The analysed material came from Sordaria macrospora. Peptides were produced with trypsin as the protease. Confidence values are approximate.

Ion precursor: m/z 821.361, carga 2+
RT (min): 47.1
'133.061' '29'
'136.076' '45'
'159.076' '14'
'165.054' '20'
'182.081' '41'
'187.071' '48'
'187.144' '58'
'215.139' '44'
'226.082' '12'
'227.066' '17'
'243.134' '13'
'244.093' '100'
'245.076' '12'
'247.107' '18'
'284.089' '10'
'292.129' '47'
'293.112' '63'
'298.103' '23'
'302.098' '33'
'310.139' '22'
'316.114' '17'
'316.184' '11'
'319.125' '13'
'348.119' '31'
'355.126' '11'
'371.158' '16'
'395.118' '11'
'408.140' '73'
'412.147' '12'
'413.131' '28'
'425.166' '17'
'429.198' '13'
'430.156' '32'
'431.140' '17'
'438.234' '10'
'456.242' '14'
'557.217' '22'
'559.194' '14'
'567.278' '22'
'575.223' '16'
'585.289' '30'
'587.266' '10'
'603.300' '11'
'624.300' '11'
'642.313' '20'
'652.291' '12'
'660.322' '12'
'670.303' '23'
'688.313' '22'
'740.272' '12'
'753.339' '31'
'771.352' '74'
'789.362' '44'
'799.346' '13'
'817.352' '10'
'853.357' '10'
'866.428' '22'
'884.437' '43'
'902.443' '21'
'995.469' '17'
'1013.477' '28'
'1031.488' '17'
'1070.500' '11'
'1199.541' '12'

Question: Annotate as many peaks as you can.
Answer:
182.08 y1
310.14 y2
425.17 y3
740.27 y6
853.36 y7
215.14 b2
316.18 b3
603.30 b6
660.32 b7
789.36 b8
902.44 b9
1031.49 b10
292.13 y2-H2O
293.11 y2-NH3
408.14 y3-NH3
456.24 b5-H2O
585.29 b6-H2O
642.31 b7-H2O
771.35 b8-H2O
884.44 b9-H2O
1013.48 b10-H2O
1070.50 b11-H2O
1199.54 b12-H2O
187.14 a2
159.08 int(TG)
187.07 int(EG)
227.07 int(ED-H2O)
243.13 int(EI)
244.09 int(DQ)
245.08 int(ED)
284.09 int(GED-H2O)
298.10 int(EGE-H2O)
302.10 int(GED)
316.11 int(EGE)
429.20 int(EGEI)
430.16 int(GEDQ)
431.14 int(EGED)
136.08 Y immonium

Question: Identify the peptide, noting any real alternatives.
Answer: TLTGTEGEIEGEDQY, 99%

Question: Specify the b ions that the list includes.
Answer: b2, b3, b6, b7, b8, b9 and b10.

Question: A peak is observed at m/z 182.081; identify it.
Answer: The ion at m/z 182.081 is y1, corresponding to the last residue (Y), charge 1+.

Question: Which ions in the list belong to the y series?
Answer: y1, y2, y3, y6 and y7.

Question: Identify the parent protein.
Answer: Autophagy-related protein 27 (SMACR_07783, A0A8S8ZI10), residues 182 to 196.